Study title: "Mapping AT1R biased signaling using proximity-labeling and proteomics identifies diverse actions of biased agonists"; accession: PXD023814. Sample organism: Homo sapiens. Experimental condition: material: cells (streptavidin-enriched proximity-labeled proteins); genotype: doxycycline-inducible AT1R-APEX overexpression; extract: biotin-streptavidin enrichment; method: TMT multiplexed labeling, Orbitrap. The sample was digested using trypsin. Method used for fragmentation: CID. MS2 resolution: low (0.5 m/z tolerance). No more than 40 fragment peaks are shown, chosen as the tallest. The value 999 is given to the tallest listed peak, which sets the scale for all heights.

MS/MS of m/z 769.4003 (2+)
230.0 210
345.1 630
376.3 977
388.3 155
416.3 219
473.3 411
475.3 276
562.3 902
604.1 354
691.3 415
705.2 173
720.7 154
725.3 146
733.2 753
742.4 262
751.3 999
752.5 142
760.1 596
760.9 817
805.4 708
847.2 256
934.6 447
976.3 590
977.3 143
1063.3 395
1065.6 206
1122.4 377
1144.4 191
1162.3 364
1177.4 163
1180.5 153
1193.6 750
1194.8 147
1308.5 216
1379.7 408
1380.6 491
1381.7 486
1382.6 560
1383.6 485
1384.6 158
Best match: [TMT6plex]-DAGMENESVK[TMT6plex] (confidence 99%)
Chemical formula: C58[13C]8H110N14[15N]2O23S; Monoisotopic mass: 1536.7860 Da; Precursor mass error: +0.1 ppm; Explained intensity: 64%; Backbone bonds with an ion: 9 of 9; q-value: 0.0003; Taxon: Homo sapiens; Precursor neutral mass: 1536.786 Da
Assignments: 345.1 (b(1)+) | 376.3 (y(1)+) | 388.3 (a(2)+) | 416.3 (b(2)+) | 473.3 (b(3)+) | 475.3 (y(2)+) | 562.3 (y(3)+) | 604.1 (b(4)+) | 691.3 (y(4)+) | 705.2 (a(5)+) | 733.2 (b(5)+) | 760.1 (precursor-H2O++) | 805.4 (y(5)+) | 847.2 (b(6)+) | 934.6 (y(6)+) | 976.3 (b(7)+) | 977.3 (b(7)+ isotope) | 1063.3 (b(8)+) | 1065.6 (y(7)+) | 1122.4 (y(8)+) | 1144.4 (b(9)-H2O+) | 1162.3 (b(9)+) | 1193.6 (y(9)+) | 1194.8 (y(9)+ isotope)